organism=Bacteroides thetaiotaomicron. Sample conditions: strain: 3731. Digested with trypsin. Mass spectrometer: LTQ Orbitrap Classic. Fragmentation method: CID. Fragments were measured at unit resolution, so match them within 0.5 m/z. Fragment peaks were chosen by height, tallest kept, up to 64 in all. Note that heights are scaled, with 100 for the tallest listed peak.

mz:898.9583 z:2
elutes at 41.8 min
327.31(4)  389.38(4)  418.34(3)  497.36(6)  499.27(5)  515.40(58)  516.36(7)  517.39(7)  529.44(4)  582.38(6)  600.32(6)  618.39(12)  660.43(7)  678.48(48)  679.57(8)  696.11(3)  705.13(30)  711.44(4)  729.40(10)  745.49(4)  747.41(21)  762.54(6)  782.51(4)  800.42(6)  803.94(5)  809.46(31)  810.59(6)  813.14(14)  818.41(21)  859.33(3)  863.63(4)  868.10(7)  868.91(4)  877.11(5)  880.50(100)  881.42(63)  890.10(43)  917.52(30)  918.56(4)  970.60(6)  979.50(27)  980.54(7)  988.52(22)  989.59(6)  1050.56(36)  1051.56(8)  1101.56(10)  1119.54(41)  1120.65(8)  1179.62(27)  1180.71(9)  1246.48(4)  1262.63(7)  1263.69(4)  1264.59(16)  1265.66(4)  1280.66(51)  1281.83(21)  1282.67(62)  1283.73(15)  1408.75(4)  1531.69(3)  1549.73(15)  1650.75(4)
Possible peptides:
1. ATTDKTEAVAMYPGITK: almost certain
Mods: none
Calculated mass: 1795.9026 Da
Backbone bonds with an ion: 14 of 16
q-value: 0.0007
Protein's organism: Bacteroides thetaiotaomicron
Observed mass: 1795.902 Da
Residues whose order the peaks leave open: A1-T2, G14-I15
Ions assigned: y_8 at 880.50 | y_8 isotope at 881.42 | b_12 at 1282.67 | y_5 at 515.40 | y_12 at 1280.66 | y_6 at 678.48 | prec-H2O++ at 890.10 | b_11 at 1119.54 | y_10 at 1050.56 | y_7 at 809.46 | y_13++ at 705.13 | b_9 at 917.52 | y_9 at 979.50 | y_11 at 1179.62 | b_10 at 988.52 | y_12 isotope at 1281.83 | b_8 at 818.41 | b_7 at 747.41 | b_12-H2O at 1264.59 | b_15 at 1549.73 | b_12 isotope at 1283.73 | y_15++ at 813.14 | b_6 at 618.39 | b_11-H2O at 1101.56 | b_7-H2O at 729.40 | y_11 isotope at 1180.71 | b_11 isotope at 1120.65 | y_10 isotope at 1051.56 | y_6 isotope at 679.57 | b_5 at 517.39 | y_12-H2O at 1262.63 | y_5 isotope at 516.36 | y_6-H2O at 660.43 | y_9 isotope at 980.54 | y_5-H2O at 497.36 | b_10-H2O at 970.60 | b_8-H2O at 800.42 | y_7 isotope at 810.59 | b_6-H2O at 600.32 | y_14++ at 762.54 | b_10 isotope at 989.59 | b_5-H2O at 499.27 | y_15-H2O++ at 803.94 | b_9 isotope at 918.56 | b_16 at 1650.75 | y_4 at 418.34 | b_15-H2O at 1531.69